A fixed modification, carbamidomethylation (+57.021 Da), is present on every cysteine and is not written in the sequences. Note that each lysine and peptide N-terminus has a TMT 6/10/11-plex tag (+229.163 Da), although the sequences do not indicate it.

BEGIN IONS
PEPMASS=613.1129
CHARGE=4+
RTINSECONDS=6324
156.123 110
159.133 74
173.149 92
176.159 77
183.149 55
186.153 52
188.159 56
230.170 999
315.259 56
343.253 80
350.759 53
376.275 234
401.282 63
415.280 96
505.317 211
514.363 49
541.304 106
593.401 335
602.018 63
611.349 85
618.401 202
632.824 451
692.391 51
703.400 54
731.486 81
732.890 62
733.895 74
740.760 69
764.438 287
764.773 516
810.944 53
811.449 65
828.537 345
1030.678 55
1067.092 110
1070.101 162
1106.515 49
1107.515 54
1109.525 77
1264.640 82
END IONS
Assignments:
y1 +K	376.275
y2 +E	505.317
y3 +L	618.401
y4 +L	731.486
y5 +P	828.537
y6²⁺ +K	593.401
y9²⁺ +CCD	810.944
b1 +L	343.253
b2²⁺ +K	350.759
b3²⁺ +E	415.280
b6 +CCD	1264.640
b6²⁺	632.824
b7²⁺ +K	811.449
b7³⁺	541.304
b9³⁺ +PL	611.349
a1	315.259
whole tag	230.170
Possible sequences: {"LKECCDKPLLEK": 0.99}
PTMs: only the fixed ones | Elemental formula: C97[13C]16H193N21[15N]4O29S2 | Calculated monoisotopic mass: 2448.4256 Da | Explained intensity: 60% | Cleavages seen: 9 of 11 | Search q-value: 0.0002 | Neutral mass: 2448.422 Da | Residues the ladder does not order: C4-D6

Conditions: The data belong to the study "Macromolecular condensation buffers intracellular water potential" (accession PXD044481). The sample derives from Mus musculus. Cleavage enzyme: trypsin. The fragmentation method was HCD, and the measurements were made on Q Exactive.